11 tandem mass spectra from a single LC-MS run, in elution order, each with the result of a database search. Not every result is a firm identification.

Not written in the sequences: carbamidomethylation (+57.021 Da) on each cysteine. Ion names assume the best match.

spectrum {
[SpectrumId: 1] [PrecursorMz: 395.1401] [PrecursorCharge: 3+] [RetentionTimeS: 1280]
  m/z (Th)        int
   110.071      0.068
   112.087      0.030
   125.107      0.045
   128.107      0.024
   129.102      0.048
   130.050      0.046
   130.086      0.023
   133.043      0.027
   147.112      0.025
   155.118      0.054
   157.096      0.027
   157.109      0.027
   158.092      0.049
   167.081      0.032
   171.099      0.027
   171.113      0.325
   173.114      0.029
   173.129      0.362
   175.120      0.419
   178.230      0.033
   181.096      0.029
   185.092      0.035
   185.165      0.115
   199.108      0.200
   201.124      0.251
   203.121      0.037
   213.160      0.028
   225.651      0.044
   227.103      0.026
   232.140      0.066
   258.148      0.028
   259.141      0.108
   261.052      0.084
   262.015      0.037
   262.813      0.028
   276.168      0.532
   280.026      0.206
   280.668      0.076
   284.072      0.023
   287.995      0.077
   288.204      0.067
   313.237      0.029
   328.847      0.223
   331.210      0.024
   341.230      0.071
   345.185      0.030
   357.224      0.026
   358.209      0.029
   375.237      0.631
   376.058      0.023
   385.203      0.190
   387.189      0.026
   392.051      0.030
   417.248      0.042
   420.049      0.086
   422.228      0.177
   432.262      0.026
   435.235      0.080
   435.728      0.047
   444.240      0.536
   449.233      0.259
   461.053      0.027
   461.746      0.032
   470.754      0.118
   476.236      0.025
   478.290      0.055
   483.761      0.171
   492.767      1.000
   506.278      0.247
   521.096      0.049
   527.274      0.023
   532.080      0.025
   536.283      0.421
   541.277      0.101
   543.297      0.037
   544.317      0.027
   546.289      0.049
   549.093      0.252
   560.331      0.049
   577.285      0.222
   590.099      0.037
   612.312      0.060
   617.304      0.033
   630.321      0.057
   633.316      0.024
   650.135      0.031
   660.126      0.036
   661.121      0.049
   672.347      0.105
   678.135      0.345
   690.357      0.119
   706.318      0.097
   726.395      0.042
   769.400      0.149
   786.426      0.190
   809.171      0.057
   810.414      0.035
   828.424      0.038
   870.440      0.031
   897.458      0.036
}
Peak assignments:
175.12,y1+ +R
276.17,y2+ +T
375.24,y3+ +V
506.28,y4+ +M
420.05,b3+ +D[+52.9115]HN
549.09,b4+ +E
678.14,b5+ +E
809.17,b6+ +M
157.11,y1-H2O+
158.09,y1-NH3+
259.14,y2-NH3+
357.22,y3-H2O+
358.21,y3-NH3+
617.30,y5-H2O+
288.00,b2-H2O+
660.13,b5-H2O+
392.05,a3+
521.10,a4+
110.07,imm H
112.09,imm R-NH3
Leading candidate: DHNEEMVTR and an iron(III) ion in place of three protons (+52.911 Da), position not fixed by the fragments
Estimated confidence: fairly confident, 90%
Protein match: Secretogranin-1 (Chgb, P16014); Measured neutral mass: 1182.398 Da

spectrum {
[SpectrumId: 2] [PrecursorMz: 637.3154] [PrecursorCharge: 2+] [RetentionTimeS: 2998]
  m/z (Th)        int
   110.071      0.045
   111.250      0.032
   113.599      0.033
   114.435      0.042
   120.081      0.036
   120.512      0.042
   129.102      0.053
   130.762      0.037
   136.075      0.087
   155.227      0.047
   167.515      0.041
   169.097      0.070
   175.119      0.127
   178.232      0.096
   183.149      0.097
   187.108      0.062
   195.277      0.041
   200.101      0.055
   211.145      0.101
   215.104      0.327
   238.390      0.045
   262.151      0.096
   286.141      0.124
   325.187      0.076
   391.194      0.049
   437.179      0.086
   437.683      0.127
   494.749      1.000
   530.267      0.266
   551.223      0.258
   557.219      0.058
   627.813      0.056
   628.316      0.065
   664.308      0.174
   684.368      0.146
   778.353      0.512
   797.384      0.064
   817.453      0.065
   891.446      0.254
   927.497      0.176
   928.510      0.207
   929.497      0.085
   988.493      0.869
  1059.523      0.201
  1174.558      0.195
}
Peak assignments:
175.12,y1+ +R
262.15,y2+ +S
391.19,y3+ +E
551.22,y4+ +C
664.31,y5+ +I
778.35,y6+ +N
891.45,y7+ +L
988.49,y8+ +P
494.75,y8++
1059.52,y9+ +A
530.27,y9++
1174.56,y10+ +D
215.10,b2+ +VD
286.14,b3+ +A
187.11,a2+
628.32,p-H2O++
169.10,int(AP)
183.15,int(PL-CO)
211.15,int(PL)
325.19,int(PLN)
Leading candidate: VDAPLNICESR
Estimated confidence: confident, 99%
Calculated monoisotopic mass: 1272.6132 Da; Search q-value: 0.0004; Measured neutral mass: 1272.616 Da; Cleavage: one end was not made by the enzyme; Residues whose order the peaks leave open: none

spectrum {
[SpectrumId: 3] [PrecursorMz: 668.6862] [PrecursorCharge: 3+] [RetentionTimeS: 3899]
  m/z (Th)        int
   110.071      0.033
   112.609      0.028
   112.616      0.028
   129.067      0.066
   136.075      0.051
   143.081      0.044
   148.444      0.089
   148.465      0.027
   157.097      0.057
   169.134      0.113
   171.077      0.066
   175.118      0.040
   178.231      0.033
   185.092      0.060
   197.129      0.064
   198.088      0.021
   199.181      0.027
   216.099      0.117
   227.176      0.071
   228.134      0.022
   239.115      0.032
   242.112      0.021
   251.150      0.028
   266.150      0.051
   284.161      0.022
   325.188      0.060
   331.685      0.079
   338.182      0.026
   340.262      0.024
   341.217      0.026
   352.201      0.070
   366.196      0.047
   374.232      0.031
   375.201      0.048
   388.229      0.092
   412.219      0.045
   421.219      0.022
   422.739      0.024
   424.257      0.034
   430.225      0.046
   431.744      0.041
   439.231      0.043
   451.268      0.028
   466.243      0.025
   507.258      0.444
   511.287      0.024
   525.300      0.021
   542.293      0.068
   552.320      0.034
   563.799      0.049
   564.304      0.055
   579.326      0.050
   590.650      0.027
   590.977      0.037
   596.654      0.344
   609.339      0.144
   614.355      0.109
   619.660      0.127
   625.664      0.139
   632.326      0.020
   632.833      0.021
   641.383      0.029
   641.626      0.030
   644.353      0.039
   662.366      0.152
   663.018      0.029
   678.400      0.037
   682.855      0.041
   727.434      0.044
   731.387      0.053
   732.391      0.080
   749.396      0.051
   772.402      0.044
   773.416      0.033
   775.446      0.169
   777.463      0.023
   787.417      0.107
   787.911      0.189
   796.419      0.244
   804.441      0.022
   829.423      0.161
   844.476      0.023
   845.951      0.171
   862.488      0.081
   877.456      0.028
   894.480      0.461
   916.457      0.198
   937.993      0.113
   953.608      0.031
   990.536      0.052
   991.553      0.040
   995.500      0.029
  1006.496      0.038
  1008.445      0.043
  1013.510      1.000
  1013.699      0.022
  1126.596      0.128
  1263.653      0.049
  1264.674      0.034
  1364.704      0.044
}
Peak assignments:
175.12,y1+ +R
338.18,y2+ +Y
439.23,y3+ +T
552.32,y4+ +L
609.34,y5+ +G
772.40,y6+ +Y
829.42,y7+ +G
916.46,y8+ +S
1013.51,y9+ +P
507.26,y9++
1126.60,y10+ +L
563.80,y10++
1263.65,y11+ +H
632.33,y11++
1364.70,y12+ +T
682.86,y12++
732.39,y13++ +V
796.42,y14++ +Q
845.95,y15++ +V
894.48,y16++ +P
596.65,y16+++
937.99,y17++ +S
625.66,y17+++
129.07,b2+ +GA
216.10,b3+ +S
412.22,b5+ +PV
877.46,b9+
990.54,b10+ +L
421.22,y3-H2O+
995.50,y9-H2O+
787.42,y14-H2O++
787.91,y14-NH3++
198.09,b3-H2O+
430.23,b9-H2O++
157.10,int(SP-CO)
169.13,int(PV-CO)
185.09,int(SP)
197.13,int(PV)
228.13,int(VQ)
239.12,int(TH)
242.11,int(PSG)
251.15,int(HL)
266.15,int(SPV-H2O)
284.16,int(SPV)
325.19,int(PVQ)
352.20,int(THL)
424.26,int(PVQV)
451.27,int(VTHL)
466.24,int(QVTH)
662.37,int(PVQVTH)
110.07,imm H
136.08,imm Y
564.30,y10++ M+1
632.83,y11++ M+1
Leading candidate: GASPVQVTHLPSGYGLTYR at M+1
Estimated confidence: confident, 99%
Calculated monoisotopic mass: 2002.0272 Da; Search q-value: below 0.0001; Protein match: Protein delta homolog 1 (Dlk1, Q09163); Measured neutral mass: 2003.037 Da (M+1 peak); Residues whose order the peaks leave open: G1-A2

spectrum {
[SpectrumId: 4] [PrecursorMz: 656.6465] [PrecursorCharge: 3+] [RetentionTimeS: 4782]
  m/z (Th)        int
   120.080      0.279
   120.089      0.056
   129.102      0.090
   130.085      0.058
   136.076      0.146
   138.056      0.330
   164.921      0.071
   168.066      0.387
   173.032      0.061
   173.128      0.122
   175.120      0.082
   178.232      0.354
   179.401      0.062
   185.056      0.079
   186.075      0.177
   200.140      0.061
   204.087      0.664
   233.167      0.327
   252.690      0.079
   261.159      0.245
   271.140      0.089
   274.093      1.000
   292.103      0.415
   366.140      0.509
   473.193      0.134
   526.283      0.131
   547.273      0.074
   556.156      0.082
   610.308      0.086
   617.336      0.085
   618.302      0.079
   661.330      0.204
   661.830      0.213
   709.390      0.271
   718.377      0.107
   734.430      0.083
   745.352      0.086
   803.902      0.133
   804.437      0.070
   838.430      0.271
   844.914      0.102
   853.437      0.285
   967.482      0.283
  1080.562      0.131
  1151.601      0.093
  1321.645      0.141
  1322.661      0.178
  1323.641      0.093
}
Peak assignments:
709.39,y7+
838.43,y8+ +E
967.48,y9+ +E
1080.56,y10+ +L
1151.60,y11+ +A
473.19,b4+
129.10,y1-H2O+
130.09,y1-NH3+
200.14,y2-H2O+
617.34,y12-NH3++
136.08,imm Y
Leading candidate: DDLEDEVALEEGYSALAK at M+1
Estimated confidence: fairly confident, 90%
Calculated monoisotopic mass: 1965.9055 Da; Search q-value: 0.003; Protein match: Proenkephalin-B (Pdyn, O35852); Measured neutral mass: 1966.918 Da (M+1 peak); Residues whose order the peaks leave open: D1-E4, D5-V7, G12-K18

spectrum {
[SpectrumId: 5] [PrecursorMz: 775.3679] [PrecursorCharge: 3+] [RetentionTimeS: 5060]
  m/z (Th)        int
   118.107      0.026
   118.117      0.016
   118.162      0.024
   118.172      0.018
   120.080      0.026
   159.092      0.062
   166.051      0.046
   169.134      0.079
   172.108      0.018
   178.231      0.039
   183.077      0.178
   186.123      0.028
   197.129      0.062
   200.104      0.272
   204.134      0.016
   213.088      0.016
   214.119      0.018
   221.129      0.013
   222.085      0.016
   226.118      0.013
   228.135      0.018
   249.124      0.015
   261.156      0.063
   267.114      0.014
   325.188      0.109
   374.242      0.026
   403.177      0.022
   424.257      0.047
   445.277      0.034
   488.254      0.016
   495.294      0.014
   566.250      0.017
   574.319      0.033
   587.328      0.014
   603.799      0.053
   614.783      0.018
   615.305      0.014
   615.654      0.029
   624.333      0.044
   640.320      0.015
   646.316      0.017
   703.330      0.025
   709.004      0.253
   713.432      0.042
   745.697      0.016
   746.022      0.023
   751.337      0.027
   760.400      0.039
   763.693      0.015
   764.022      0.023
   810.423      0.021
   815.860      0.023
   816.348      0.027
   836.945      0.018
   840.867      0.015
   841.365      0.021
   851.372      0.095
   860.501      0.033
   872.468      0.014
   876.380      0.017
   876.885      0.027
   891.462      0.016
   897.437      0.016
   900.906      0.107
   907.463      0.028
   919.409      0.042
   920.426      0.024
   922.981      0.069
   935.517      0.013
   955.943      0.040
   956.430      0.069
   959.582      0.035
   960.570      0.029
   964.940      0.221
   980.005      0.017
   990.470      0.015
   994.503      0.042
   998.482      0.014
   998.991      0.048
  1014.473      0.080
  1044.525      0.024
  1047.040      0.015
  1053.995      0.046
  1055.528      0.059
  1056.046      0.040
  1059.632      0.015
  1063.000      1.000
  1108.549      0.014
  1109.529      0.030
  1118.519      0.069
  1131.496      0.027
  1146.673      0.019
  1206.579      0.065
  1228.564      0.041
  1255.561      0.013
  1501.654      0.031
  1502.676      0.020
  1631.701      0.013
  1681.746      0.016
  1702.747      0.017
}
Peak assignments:
204.13,y2+ +GK
261.16,y3+ +G
374.24,y4+ +L
445.28,y5+ +A
574.32,y6+ +E
760.40,y7+ +W
907.46,y8+ +F
994.50,y9+ +S
1131.50,y10+ +D[+21.9819]
566.25,y10++
1228.56,y11+ +P
614.78,y11++
1501.65,y14+ +GSE
751.34,y14++
815.86,y15++ +E
851.37,y16++ +A
900.91,y17++ +V
964.94,y18++ +Q
1014.47,y19++ +V
1063.00,y20++ +P
709.00,y20+++
200.10,b2+ +AQ
186.12,y2-H2O+
955.94,y18-H2O++
956.43,y18-NH3++
1054.00,y20-H2O++
1118.52,y21-NH3++
183.08,b2-NH3+
172.11,a2+
169.13,int(PV-CO)
197.13,int(PV)
226.12,int(QP)
228.14,int(VQ)
325.19,int(QPV)
424.26,int(PVQV)
495.29,int(PVQVA)
624.33,int(PVQVAE)
120.08,imm F
159.09,imm W
Leading candidate: AQPVQVAEGSEPDSFWEALGGK, carrying a sodium ion in place of a proton (+21.982 Da) at an undetermined site
Estimated confidence: fairly confident, 90%
Protein match: Gelsolin (GSN, Q3SX14); Measured neutral mass: 2323.082 Da

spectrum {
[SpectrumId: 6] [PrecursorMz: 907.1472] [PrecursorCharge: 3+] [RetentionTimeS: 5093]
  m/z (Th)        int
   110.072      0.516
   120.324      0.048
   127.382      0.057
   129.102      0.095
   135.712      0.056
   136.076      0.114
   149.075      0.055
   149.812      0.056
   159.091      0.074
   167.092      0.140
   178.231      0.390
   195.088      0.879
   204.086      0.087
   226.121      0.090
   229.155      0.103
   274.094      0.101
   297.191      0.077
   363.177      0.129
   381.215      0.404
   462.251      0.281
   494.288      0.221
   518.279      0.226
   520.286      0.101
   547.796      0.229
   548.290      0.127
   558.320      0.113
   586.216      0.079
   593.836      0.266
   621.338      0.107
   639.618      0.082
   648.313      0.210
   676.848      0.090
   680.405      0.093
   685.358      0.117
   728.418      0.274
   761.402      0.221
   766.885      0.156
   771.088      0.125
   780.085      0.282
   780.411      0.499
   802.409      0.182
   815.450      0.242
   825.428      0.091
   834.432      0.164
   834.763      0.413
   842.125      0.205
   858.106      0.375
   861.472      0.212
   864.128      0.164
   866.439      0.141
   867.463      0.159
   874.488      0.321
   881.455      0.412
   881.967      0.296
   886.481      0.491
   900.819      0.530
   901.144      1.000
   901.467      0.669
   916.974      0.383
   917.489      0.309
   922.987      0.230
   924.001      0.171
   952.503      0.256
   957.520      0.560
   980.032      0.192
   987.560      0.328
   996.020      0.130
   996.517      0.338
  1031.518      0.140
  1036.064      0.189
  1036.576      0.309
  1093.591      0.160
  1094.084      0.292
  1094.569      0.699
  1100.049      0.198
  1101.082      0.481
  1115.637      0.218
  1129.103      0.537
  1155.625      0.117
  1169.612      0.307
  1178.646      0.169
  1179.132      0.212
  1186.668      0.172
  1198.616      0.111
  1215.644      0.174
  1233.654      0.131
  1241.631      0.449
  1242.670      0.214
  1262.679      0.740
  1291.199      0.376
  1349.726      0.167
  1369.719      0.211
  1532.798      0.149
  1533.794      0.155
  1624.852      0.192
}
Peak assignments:
381.22,y3+ +YAK
518.28,y4+ +H
728.42,y6+ +PL
815.45,y7+ +S
886.48,y8+ +A
957.52,y9+ +A
1094.57,y10+ +H
547.80,y10++
1241.63,y11+ +F
621.34,y11++
1369.72,y12+ +Q
685.36,y12++
1532.80,y13+ +Y
766.89,y13++
802.41,y14++ +A
866.44,y15++ +Q
922.99,y16++ +L
1036.06,y18++ +LL
1093.59,y19++ +D
1129.10,y20++ +A
1178.65,y21++ +V
1262.68,y23++ +PA
842.13,y23+++
1291.20,y24++ +G
195.09,b2+ +HG
363.18,b4+ +PA
462.25,b5+ +V
648.31,b7+ +AD
761.40,b8+ +L
874.49,b9+ +L
987.56,b10+ +L
494.29,b10++
1115.64,b11+ +Q
558.32,b11++
1186.67,b12+ +A
593.84,b12++
1349.73,b13+ +Y
1624.85,b15+ +QF
881.46,b16++ +H
916.97,b17++ +A
952.50,b18++ +A
996.02,b19++ +S
1101.08,b21++ +PL
1169.61,b22++ +H
129.10,y1-H2O+
676.85,y12-NH3++
167.09,a2+
900.82,p-H2O+++
901.14,p-NH3+++
226.12,int(GPA)
110.07,imm H
136.08,imm Y
996.52,b19++ M+1
1094.08,y19++ M+1
1533.79,y13+ M+1
Leading candidate: HGPAVADLLLQAYQFHAASPLHYAK at M+1
Estimated confidence: confident, 99%
Calculated monoisotopic mass: 2717.4078 Da; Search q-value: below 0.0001; Protein match: BTB/POZ domain-containing protein 17 (Btbd17, Q9DB72); Measured neutral mass: 2718.420 Da (M+1 peak); Residues whose order the peaks leave open: P3-A4, P20-L21, Y23-K25

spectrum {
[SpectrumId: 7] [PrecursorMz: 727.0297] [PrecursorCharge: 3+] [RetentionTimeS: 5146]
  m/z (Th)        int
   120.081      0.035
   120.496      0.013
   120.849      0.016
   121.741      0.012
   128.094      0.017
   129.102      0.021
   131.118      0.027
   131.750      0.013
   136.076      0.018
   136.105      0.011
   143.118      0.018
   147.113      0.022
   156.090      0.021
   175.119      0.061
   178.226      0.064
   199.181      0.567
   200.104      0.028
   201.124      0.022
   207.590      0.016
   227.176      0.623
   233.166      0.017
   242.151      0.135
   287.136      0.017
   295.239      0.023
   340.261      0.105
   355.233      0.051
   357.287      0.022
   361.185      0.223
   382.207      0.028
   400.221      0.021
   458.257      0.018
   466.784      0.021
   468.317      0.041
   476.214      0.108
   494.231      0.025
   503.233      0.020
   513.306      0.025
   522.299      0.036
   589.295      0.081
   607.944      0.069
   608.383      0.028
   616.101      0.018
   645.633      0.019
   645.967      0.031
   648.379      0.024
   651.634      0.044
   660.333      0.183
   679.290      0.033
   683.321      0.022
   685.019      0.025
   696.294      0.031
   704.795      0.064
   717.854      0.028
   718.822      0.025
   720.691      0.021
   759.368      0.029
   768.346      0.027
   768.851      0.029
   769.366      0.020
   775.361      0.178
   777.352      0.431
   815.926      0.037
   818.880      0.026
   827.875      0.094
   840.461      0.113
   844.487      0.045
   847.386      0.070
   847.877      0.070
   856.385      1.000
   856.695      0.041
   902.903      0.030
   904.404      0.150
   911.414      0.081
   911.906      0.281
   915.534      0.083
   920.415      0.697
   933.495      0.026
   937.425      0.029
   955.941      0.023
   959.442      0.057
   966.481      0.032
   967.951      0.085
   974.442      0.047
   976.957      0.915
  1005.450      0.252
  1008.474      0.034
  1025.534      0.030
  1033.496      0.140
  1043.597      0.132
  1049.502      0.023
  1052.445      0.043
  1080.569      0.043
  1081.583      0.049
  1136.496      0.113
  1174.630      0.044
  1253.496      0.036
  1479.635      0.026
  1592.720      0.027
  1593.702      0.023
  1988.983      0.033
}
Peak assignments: nothing assigned
Leading candidate: none found
Measured neutral mass: 2178.067 Da

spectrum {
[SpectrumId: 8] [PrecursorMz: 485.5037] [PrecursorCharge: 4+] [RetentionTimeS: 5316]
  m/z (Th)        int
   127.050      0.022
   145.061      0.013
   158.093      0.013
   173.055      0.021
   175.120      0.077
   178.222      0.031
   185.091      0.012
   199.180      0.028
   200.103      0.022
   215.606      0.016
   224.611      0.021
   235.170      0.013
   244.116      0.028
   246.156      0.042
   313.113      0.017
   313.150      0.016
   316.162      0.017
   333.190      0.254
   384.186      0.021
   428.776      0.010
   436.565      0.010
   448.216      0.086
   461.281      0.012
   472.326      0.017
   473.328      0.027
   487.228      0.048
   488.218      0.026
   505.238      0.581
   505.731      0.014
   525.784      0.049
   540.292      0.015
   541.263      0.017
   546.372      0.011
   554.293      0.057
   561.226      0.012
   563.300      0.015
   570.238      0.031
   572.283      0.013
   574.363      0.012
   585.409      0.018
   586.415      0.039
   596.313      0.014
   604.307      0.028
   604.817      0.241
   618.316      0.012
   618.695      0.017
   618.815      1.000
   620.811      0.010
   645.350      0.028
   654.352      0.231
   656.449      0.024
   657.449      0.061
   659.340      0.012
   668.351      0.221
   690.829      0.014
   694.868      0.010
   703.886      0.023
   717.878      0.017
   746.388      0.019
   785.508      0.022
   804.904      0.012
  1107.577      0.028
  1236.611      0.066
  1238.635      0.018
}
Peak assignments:
175.12,y1+ +R
246.16,y2+ +A
333.19,y3+ +S
448.22,y4+ +D
224.61,y4++
505.24,y5+ +G
604.31,y6+ +V
570.24,y11++
574.36,b5+
1107.58,b10+
158.09,y1-NH3+
316.16,y3-NH3+
215.61,y4-H2O++
487.23,y5-H2O+
244.12,y5-H2O++
199.18,a2+
461.28,int(LIYA)
Leading candidate: LLIYAILPDGEVVGDSAR and a calcium ion in place of two protons (+37.947 Da), position not fixed by the fragments
Estimated confidence: fairly confident, 90%
Protein match: Alpha-2-macroglobulin (A2M, Q7SIH1); Measured neutral mass: 1937.986 Da

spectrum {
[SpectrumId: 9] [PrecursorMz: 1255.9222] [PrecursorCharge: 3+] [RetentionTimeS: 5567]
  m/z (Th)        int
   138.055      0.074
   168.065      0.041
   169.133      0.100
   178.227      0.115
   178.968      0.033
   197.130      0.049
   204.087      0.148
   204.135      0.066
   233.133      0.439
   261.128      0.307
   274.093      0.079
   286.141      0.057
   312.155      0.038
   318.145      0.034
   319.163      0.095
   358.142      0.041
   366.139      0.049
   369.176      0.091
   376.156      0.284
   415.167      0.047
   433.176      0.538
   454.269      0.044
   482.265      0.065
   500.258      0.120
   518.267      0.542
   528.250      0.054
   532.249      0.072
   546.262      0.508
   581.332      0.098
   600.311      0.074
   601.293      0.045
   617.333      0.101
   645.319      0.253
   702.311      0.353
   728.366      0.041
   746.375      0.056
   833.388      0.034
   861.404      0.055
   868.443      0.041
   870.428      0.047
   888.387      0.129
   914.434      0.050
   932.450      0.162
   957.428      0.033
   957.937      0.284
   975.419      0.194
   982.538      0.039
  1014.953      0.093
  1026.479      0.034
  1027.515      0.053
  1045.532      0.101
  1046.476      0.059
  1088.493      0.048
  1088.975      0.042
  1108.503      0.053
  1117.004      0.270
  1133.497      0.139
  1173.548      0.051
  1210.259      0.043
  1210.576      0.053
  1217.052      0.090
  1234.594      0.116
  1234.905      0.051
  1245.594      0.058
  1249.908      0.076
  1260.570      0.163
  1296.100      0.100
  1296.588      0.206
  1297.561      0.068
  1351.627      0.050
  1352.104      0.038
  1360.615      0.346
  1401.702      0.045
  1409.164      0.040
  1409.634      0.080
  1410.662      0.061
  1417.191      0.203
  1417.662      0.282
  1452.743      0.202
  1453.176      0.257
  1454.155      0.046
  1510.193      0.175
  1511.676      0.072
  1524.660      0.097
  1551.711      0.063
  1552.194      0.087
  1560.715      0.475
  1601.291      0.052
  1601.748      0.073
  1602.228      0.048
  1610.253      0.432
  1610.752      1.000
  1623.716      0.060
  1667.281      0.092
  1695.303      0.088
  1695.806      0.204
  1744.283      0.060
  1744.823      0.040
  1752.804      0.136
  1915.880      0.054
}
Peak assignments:
204.14,y2+ +GK
319.16,y3+ +D
702.31,y7+
888.39,y8+ +W
975.42,y9+ +S
1133.50,y11+ +SA
1409.63,y13+ +IY
1524.66,y14+ +D
1623.72,y15+ +V
957.94,y18++ +PGH
1014.95,y19++ +N
1088.49,y20++ +F
1117.00,y21++ +G
1173.55,y22++ +I
1217.05,y23++ +S
1260.57,y24++ +S
1296.10,y25++ +A
1360.62,y26++ +E
1510.19,y29++ +DAI
1610.25,y31++ +VT
1695.30,y33++ +GI
1752.80,y34++ +D
261.13,b2+ +M[+15.9949]L
376.16,b3+ +D
433.18,b4+ +G
546.26,b5+ +I
645.32,b6+ +V
746.38,b7+ +T
861.40,b8+ +D
932.45,b9+ +A
1045.53,b10+ +I
1245.59,b12+ +EA
1560.72,b30++
1108.50,y21-NH3++
1352.10,y26-NH3++
1601.75,y31-NH3++
1744.28,y34-NH3++
197.13,b2-CH4SO+
312.16,b3-CH4SO+
358.14,b3-H2O+
369.18,b4-CH4SO+
415.17,b4-H2O+
482.27,b5-CH4SO+
528.25,b5-H2O+
581.33,b6-CH4SO+
728.37,b7-H2O+
868.44,b9-CH4SO+
914.43,b9-H2O+
1027.52,b10-H2O+
1351.63,b26-NH3++
1551.71,b30-H2O++
233.13,a2+
518.27,a5+
617.33,a6+
1249.91,p-NH3+++
286.14,int(LDG)
1610.75,y31++ M+1
1695.81,y33++ M+1
Leading candidate: M[+15.9949]LDGIVTDAIEASSIGFNPGHVDIYSASWGPNDDGK at M+1
Estimated confidence: confident, 99%
Calculated monoisotopic mass: 3763.7312 Da; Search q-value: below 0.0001; Protein match: Neuroendocrine convertase 1 (Pcsk1, P63239); Measured neutral mass: 3764.745 Da (M+1 peak); Residues whose order the peaks leave open: M1-L2, P19-H21, I24-Y25, S26-A27, P31-D33, G35-K36

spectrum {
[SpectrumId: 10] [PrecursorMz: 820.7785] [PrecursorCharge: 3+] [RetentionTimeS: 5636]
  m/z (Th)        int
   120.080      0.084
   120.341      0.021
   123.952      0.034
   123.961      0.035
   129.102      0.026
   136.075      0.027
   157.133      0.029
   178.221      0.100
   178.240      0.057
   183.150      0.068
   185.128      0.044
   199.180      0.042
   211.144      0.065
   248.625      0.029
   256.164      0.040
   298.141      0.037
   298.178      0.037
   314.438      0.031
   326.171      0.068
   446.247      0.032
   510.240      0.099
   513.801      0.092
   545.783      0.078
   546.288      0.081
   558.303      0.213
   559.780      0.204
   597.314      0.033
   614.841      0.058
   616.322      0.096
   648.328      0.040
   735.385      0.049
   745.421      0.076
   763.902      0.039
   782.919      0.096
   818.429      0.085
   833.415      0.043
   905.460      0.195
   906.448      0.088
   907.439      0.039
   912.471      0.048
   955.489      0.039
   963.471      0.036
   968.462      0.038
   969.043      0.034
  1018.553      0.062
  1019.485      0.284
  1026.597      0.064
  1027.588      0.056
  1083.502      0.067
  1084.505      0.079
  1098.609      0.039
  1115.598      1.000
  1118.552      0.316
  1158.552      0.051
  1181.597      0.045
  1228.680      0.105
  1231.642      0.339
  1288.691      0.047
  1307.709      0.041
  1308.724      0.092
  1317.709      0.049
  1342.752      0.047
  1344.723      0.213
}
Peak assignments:
648.33,y6+
818.43,y8+ +GI
905.46,y9+ +S
1018.55,y10+ +L
1115.60,y11+ +P
558.30,y11++
1228.68,y12+ +I
614.84,y12++
833.42,b7+
1019.49,b9+ +GE
510.24,b9++
1118.55,b10+ +V
559.78,b10++
1231.64,b11+ +L
616.32,b11++
1344.72,b12+ +I
129.10,y1-H2O+
969.04,y19-NH3++
183.15,int(IP-CO)
211.14,int(IP)
298.18,int(PLS)
120.08,imm F
Leading candidate: FSRDDVIGEVLIPLSGIELSDGK at M+1
Estimated confidence: fairly confident, 90%
Calculated monoisotopic mass: 2458.2955 Da; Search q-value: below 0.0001; Protein match: Synaptotagmin-4 (Syt4, P40749); Measured neutral mass: 2459.314 Da (M+1 peak); Residues whose order the peaks leave open: F1-I7, G8-E9, G16-I17, E18-K23

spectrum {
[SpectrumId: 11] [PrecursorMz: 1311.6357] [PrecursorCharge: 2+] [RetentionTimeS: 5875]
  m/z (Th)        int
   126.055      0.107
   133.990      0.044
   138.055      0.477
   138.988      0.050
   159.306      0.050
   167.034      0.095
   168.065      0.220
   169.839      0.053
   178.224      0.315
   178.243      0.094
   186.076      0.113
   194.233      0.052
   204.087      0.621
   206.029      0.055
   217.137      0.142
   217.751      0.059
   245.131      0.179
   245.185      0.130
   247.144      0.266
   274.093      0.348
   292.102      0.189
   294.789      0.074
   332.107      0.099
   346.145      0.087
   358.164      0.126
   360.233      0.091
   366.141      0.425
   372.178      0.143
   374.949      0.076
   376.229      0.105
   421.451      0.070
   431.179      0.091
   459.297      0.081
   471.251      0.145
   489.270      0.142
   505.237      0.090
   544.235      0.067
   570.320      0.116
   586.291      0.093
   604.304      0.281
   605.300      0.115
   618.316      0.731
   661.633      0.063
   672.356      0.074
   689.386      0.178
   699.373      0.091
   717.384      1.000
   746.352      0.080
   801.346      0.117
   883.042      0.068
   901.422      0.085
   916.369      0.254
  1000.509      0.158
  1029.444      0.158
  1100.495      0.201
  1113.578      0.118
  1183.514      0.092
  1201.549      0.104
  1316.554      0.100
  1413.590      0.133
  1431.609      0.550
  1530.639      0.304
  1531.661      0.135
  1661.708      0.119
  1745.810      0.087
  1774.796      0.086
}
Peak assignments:
245.19,y2+ +LL
376.23,y3+ +M
247.14,b2+ +FV
360.23,b3+ +I
489.27,b4+ +E
618.32,b5+ +E
717.38,b6+ +V
1000.51,b9+ +PGE
1113.58,b10+ +L
1745.81,b15+
471.25,b4-H2O+
699.37,b6-H2O+
689.39,a6+
332.11,int(TDD)
346.15,int(DVM)
358.16,int(EEV)
372.18,int(IEE)
431.18,int(TDDV)
Leading candidate: FVIEEVPGELM[+15.9949]QEDLATDDVMLL
Estimated confidence: fairly confident, 85%
Not ruled out: something else (doubtful, 15%)
Calculated monoisotopic mass: 2621.2492 Da; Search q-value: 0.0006; Measured neutral mass: 2621.257 Da; Cleavage: one end was not made by the enzyme; Residues whose order the peaks leave open: F1-V2, P7-E9, M11-L15, A16-V20

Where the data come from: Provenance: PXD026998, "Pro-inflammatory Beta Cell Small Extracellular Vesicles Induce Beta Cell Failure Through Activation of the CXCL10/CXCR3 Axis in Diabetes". Source species: Mus musculus. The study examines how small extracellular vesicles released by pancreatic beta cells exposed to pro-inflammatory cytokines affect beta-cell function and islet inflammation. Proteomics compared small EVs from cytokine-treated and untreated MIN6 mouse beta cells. Cleaved with trypsin. The instrument was Orbitrap Fusion Lumos, and the fragmentation method was HCD.